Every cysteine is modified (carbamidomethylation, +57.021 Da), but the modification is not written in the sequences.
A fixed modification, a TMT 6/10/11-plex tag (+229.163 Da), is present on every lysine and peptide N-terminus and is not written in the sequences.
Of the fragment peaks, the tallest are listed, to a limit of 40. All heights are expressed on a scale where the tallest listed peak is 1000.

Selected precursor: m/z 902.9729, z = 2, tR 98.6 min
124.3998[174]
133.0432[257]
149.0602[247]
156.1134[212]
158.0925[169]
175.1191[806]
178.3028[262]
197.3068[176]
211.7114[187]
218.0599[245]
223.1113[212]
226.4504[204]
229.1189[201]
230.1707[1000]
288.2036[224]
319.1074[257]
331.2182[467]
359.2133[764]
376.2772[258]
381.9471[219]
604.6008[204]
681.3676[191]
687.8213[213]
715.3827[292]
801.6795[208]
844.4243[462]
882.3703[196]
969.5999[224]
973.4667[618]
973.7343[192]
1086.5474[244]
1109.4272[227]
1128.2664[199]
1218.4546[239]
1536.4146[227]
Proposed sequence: EINEEELTGCILR (almost certain)
Formula: C73[13C]4H130N19[15N]O27S
Calculated monoisotopic mass: 1803.9240 Da
Explained intensity: 53%
Bond coverage: 7 of 12
Protein match: ATPase family gene 2 protein homolog A (Afg2a, Q3UMC0)
Residues: 153-165
Organism: Mus musculus
Neutral mass: 1803.931 Da
Residues whose order the peaks leave open: I2-E4, T8-I11
Fragment annotation: 230.1707 [tag ion], 175.1191 [y(1)], 359.2133 [b(1)], 973.4667 [b(6)], 331.2182 [a(1)], 844.4243 [b(5)], 715.3827 [b(4)], 133.0432 [C(cam) immonium], 319.1074 [internal TGC], 1086.5474 [b(7)], 288.2036 [y(2)], 158.0925 [y(1)-NH3]

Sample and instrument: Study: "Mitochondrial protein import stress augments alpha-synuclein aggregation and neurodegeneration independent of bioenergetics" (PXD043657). Sample species: Mus musculus. Experimental condition: material: spinal cord, Triton X-100 insoluble fraction; extract: 0.5% Triton X-100 insoluble fraction. Cleavage enzyme: trypsin. The instrument was Orbitrap Fusion Lumos.